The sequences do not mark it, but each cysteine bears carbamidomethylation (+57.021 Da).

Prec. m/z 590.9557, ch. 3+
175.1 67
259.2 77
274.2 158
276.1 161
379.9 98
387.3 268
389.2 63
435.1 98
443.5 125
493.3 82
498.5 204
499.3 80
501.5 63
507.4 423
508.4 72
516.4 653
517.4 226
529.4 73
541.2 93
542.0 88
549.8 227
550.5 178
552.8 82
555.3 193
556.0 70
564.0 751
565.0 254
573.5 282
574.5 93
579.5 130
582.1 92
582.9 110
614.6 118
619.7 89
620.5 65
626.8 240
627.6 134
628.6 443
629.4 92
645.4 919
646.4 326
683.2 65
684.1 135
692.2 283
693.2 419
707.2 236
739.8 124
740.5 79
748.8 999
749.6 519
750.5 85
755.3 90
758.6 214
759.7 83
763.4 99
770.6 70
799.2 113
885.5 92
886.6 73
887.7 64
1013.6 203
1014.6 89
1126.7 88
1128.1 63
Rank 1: DCLMHIDQLEELVR
Conf.: 99%
Chemical formula: C74H123N21O25S2
Calculated mass: 1769.8440 Da
Precursor error: +0.7 ppm
Intensity explained: 62%
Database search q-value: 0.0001
Protein match: Endoribonuclease YloC (yloC, O34441)
Residues: 158-171
Organism: Bacillus subtilis
Observed mass: 1769.845 Da
Residues the ladder does not order: H5-I6
Fragment matches:
- y1+, 175.1
- y2+, 274.2
- b2+, 276.1
- y6++, 379.9
- y3+, 387.3
- b3+, 389.2
- b7++, 443.5
- y8++, 501.5
- b8++, 507.4
- y4+, 516.4
- y4+ 13C, 517.4
- y13+++, 552.8
- b9++, 564.0
- y10++, 626.8
- b10++, 628.6
- y5+, 645.4
- y5+ 13C, 646.4
- y11++, 692.2
- b11++, 693.2
- y12++, 748.8
- y6+, 758.6
- y6+ 13C, 759.7
- b13++, 799.2
- b7+, 885.5
- b8+, 1013.6
- b8+ 13C, 1014.6
- b9+, 1126.7

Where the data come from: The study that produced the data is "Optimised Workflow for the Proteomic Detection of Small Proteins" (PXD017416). Species of origin: Bacillus subtilis subsp. subtilis str. 168. Sample conditions: strain: 168 trp+; material: cells; extract: trypsin digest; method: LTQ Orbitrap Elite, CID. Cleavage enzyme: trypsin. Fragmentation was carried out by CID. MS2 resolution: low (0.5 m/z tolerance).